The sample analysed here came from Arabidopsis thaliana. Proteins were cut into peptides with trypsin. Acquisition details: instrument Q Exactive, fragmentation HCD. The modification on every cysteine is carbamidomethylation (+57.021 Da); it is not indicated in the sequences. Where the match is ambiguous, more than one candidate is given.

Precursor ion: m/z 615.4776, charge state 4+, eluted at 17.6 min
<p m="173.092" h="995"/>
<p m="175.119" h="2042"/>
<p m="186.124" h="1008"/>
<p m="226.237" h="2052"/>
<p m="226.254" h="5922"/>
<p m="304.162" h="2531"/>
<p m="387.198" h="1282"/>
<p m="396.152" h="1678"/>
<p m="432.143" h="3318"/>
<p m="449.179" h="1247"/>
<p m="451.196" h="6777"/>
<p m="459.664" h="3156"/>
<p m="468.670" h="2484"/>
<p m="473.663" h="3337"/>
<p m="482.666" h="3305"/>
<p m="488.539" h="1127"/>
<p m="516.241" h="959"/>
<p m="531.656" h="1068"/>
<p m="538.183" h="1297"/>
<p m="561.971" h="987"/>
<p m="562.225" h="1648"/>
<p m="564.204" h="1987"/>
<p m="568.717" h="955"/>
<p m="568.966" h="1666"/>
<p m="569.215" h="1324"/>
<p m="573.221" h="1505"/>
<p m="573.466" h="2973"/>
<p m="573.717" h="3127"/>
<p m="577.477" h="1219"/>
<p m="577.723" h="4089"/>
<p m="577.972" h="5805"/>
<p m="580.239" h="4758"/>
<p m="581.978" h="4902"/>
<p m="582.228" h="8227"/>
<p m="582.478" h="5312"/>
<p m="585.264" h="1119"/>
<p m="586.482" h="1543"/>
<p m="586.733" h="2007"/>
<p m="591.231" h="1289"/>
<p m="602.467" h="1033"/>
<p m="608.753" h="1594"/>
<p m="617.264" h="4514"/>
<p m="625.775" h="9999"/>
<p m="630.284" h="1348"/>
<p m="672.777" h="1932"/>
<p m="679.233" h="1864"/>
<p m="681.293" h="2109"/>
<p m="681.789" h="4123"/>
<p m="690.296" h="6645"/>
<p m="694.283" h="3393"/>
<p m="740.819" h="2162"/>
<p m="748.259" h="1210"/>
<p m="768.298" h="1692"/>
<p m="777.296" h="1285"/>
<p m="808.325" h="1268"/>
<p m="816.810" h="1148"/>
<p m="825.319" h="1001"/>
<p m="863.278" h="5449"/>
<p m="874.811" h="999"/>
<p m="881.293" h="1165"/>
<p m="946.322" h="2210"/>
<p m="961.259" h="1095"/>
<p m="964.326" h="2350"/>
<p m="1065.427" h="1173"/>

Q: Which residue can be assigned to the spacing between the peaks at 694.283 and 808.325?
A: The observed gap, 114.042, agrees with the residue mass of asparagine (N), 114.043.

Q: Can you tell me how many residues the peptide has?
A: It contains 20 residues.

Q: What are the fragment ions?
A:
175.119	y1
304.162	y2
451.196	y3
580.239	y4
694.283	y5
808.325	y6
1065.427	y8
625.775	y10²⁺
690.296	y11²⁺
740.819	y12²⁺
387.198	y3-CH4SO
516.241	y4-CH4SO
562.225	y4-H2O
630.284	y5-CH4SO
396.152	y6-NH3²⁺
617.264	y10-NH3²⁺
681.293	y11-H2O²⁺
681.789	y11-NH3²⁺
449.179	b4-H2O
564.204	b5-H2O
679.233	b6-H2O
881.293	b8-H3PO4
961.259	b8-H2O
531.656	b9-H2O²⁺
173.092	a2
186.124	internal-GK

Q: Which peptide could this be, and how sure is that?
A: EAEHDDS[Phospho]DTEGKQENNEM[Oxidation]ER (near certain)

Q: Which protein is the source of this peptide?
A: Sister chromatid cohesion protein PDS5 homolog A (PDS5A, B6EUB3), residues 1556 to 1575; number of other genes with the same peptide: 4.